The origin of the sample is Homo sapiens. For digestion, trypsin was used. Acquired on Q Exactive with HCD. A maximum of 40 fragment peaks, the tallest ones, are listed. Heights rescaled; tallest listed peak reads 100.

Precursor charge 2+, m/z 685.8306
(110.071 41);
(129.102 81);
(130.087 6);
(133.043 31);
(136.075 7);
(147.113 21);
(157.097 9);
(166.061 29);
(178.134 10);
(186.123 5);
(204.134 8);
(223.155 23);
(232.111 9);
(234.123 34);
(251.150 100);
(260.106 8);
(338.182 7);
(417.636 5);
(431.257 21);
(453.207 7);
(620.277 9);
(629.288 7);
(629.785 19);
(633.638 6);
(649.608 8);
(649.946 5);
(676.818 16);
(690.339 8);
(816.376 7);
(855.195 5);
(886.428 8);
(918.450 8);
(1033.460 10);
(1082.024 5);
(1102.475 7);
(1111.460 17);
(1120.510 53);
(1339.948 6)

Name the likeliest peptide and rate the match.
LHSDIDSGDGNIK
Confidence: firm

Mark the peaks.
imm(H) 110.071, y1-H2O 129.102, y1-NH3 130.087, y1 147.113, a2 223.155, b2 251.150, b3 338.182, y4 431.257, b4 453.207, y12-H2O++ 620.277, y12++ 629.288, p-H2O++ 676.818, y7 690.339, y9 918.450, b11 1111.460, y11 1120.510

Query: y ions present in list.
y1, y4, y7, y9, y11 and y12.